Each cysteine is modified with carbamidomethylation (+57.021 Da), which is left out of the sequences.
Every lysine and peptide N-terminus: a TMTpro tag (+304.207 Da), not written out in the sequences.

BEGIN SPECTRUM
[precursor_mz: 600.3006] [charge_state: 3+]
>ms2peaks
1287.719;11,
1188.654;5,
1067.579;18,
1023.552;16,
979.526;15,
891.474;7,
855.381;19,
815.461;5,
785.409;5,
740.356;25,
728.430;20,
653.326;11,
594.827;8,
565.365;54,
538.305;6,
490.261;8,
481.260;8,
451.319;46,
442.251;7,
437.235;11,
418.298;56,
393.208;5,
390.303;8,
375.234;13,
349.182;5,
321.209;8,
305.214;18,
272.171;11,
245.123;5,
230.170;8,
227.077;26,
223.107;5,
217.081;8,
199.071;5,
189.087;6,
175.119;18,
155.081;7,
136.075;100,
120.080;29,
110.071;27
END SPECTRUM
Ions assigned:
175.12: y1 +R
375.23: y3 +LS
490.26: y4 +D
653.33: y5 +Y
740.36: y6 +S
855.38: y7 +D
418.30: b1 +L
565.37: b2 +F
728.43: b3 +Y
815.46: b4 +S
245.12: y2-NH3
390.30: a1
189.09: internal SE-CO
199.07: internal SE-H2O
217.08: internal SE
120.08: imm(F)
136.08: imm(Y)
305.21: intact tag
Best candidate: LFYSEDSYDLSR (very strong)
Modifications: only the fixed ones | Chemical formula: C75[13C]7H120N16[15N]2O27 | Cleavages seen: 10 of 11 | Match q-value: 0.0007 | Stretches of unproven order: L10-S11

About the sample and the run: The digesting enzyme was trypsin. Measurements were performed with Orbitrap Exploris 480 as the instrument. Where isotope peaks gave a fragment's charge, it was converted to its singly charged m/z.